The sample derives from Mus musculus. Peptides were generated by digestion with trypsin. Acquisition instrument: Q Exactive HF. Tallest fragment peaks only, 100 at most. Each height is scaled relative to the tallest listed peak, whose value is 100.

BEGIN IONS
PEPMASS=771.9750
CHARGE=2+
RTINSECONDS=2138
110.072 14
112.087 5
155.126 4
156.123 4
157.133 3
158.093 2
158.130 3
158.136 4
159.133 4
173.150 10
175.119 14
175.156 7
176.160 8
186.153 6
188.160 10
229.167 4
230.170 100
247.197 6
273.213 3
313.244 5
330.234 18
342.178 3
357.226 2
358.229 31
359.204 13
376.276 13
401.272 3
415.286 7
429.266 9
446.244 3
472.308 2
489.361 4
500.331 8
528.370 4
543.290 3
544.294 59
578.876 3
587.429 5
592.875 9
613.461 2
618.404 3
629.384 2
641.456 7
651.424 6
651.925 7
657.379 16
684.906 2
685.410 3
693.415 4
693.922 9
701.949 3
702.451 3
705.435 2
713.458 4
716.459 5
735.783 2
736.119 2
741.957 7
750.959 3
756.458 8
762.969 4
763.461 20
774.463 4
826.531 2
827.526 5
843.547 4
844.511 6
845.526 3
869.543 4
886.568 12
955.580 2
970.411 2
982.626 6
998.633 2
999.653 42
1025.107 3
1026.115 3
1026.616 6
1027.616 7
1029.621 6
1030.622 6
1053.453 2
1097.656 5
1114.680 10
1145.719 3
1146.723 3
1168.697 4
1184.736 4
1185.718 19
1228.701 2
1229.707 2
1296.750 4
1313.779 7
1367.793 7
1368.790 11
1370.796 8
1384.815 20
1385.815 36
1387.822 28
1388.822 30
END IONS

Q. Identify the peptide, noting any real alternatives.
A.
- [TMT6plex]-QADIIGK[TMT6plex]PSR (99%)

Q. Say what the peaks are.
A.
ion	m/z
y1	175.119
y3	359.204
y4	716.459
y6	886.568
y7	999.653
y7++	500.331
y8	1114.680
y9	1185.718
b1	358.229
b2	429.266
b3	544.294
b4	657.379
b7	1184.736
b7++	592.875
y1-NH3	158.093
y3-NH3	342.178
y5-NH3	756.458
y6-NH3	869.543
y7-NH3	982.626
y8-NH3	1097.656
y9-NH3	1168.697
a1	330.234
a2	401.272
a4	629.384
parent-H2O++	762.969
parent-NH3++	763.461
internal IGK[TMT6plex]	528.370
internal IIGK[TMT6plex]	641.456
R-NH3 immonium	112.087
cleaved tag	230.170

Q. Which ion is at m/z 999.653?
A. The signal at m/z 999.653 corresponds to y7, namely the last 7 residues (IIGKPSR), charge 1+.

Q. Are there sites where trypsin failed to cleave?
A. Zero missed sites.